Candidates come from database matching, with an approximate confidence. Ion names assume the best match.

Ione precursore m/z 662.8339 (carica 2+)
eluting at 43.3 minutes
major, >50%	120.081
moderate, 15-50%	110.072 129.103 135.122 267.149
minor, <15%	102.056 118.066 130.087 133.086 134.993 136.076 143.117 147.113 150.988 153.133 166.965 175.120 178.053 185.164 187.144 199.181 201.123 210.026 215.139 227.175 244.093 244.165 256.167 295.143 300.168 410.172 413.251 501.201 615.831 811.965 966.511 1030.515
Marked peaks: immonium F at 120.081, a2 at 267.149, y1-H2O at 135.122, y2 at 300.168, b2 at 295.143, y1 at 153.133, y3 at 413.251, y9 at 1030.515, b3 at 410.172
Proposed sequence: FFDTNTSVLM(ox)K(+6) (possible)

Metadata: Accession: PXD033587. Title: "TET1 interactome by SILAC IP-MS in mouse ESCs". Origin (species): Mus musculus. The study asks whether TET1 has catalytic activity-independent functions at bivalent genes in mouse embryonic stem cells by mapping its protein interactome. FLAG-tagged TET1 immunoprecipitates were compared with empty-vector immunoprecipitates by SILAC, in two label-swapped biological replicates. Conditions of this sample: material: embryonic stem cells; silac mix: Tet1 FLAG IP (light) vs empty vector IP (heavy). Peptides were generated by digestion with trypsin. Fragmentation by HCD; spectra measured on LTQ Orbitrap Velos.